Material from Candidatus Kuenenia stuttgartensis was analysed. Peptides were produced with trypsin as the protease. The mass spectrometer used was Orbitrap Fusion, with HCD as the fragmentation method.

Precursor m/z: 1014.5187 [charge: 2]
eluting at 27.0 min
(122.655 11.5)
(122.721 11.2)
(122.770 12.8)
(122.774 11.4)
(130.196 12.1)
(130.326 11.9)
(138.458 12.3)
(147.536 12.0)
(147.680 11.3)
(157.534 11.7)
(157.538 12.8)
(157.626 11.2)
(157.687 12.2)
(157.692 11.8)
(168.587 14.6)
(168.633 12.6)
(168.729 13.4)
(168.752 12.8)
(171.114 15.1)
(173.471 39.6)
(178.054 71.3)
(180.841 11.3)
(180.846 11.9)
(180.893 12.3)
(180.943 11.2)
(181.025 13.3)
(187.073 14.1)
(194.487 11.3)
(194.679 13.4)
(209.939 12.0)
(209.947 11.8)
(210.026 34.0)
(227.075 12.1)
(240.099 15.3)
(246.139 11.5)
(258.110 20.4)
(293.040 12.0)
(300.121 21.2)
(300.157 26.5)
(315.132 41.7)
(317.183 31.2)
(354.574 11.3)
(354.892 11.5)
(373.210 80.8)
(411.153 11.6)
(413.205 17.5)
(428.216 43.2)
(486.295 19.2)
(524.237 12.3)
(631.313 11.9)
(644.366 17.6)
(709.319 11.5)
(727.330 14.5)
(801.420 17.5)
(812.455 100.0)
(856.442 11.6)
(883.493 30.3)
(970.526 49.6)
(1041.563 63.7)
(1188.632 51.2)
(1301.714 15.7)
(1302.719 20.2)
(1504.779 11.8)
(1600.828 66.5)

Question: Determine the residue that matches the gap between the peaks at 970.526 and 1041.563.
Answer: For a gap of 71.037, the match is alanine (A), with residue mass 71.037.

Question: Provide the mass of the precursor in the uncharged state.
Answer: The neutral mass is 2027.023 Da, from (m/z − 1.00728) × 2.

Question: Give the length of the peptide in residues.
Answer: Its length is 20 residues.

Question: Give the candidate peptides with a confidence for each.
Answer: IGEQPSDLFASAPAGTLPEK 99%

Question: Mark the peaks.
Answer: 812.455 (y8), 373.210 (y3), 1600.828 (y16), 1041.563 (y11), 1188.632 (y12), 970.526 (y10), 428.216 (b4), 315.132 (int. GEQ), 883.493 (y9), 300.157 (b3), 300.121 (int. PSD), 258.110 (int. EQ), 1302.719 (y13 M+1), 486.295 (y4), 644.366 (y6), 413.205 (int. PSDL), 1301.714 (y13), 240.099 (int. EQ-H2O), 171.114 (b2), 727.330 (b7), 187.073 (int. GE), 631.313 (int. PSDLFA), 856.442 (y17-NH3^2), 709.319 (b7-H2O)

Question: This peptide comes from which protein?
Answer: Probable periplasmic serine endoprotease DegP-like (degP, Q1Q2D9, Kuenenia stuttgartiensis), residues 399 to 418.

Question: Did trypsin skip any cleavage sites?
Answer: The peptide contains none.

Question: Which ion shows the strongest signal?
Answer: m/z 812.455 is labelled y8, which refers to the last 8 residues (PAGTLPEK), charge 1+.

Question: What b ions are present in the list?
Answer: b2, b3, b4 and b7.